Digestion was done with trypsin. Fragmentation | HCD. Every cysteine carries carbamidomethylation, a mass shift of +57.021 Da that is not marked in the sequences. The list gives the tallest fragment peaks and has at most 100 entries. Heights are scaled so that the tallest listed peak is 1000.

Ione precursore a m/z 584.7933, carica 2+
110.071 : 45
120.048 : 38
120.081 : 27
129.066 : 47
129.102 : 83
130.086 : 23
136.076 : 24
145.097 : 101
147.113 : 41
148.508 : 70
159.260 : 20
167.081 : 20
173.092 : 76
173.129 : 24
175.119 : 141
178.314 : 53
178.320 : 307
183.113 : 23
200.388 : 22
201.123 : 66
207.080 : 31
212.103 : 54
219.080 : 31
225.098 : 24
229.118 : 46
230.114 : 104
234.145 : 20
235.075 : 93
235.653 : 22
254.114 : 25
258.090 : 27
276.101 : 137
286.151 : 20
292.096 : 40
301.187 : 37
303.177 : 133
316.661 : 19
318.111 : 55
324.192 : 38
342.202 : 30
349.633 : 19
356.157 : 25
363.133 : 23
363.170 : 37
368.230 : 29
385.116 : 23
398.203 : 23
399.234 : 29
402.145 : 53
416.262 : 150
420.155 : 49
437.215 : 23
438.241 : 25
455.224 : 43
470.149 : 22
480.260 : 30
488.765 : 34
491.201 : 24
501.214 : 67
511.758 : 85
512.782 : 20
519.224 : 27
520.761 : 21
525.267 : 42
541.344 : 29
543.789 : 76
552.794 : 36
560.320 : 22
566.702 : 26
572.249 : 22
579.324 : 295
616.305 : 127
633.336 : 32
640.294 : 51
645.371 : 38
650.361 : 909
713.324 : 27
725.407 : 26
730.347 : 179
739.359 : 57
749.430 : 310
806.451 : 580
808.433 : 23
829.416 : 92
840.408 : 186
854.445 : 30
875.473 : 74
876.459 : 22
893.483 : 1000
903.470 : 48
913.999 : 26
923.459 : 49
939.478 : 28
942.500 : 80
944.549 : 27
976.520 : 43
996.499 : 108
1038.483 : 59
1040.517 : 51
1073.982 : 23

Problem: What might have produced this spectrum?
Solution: GAM(ox)SGVAYIQR - high, 99%

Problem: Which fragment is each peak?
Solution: 129.066: b2 | 136.076: immonium Y | 175.119: y1 | 207.080: internal M(ox)S-CO | 212.103: b3-CH4SO | 219.080: internal AM(ox) | 235.075: internal M(ox)S | 258.090: b3-H2O | 276.101: b3 | 286.151: y2-NH3 | 292.096: internal M(ox)SG | 303.177: y2 | 356.157: b5-CH4SO | 363.133: b4 | 399.234: y3-NH3 | 402.145: b5-H2O | 416.262: y3 | 420.155: b5 | 438.241: y8-H2O++ | 455.224: b6-CH4SO | 488.765: y9-CH4SO++ | 501.214: b6-H2O | 511.758: y9-H2O++ | 519.224: b6 | 520.761: y9++ | 552.794: precursor-CH4SO++ | 572.249: b7-H2O | 579.324: y4 | 633.336: y5-NH3 | 650.361: y5 | 749.430: y6 | 806.451: y7 | 875.473: y8-H2O | 876.459: y8-NH3 | 893.483: y8 | 976.520: y9-CH4SO | 1040.517: y9
Probably co-isolated: MDDYQQTIR (2+, m/z 585.27): 645.371: y5 | 808.433: y6 | 923.459: y7 | 1038.483: y8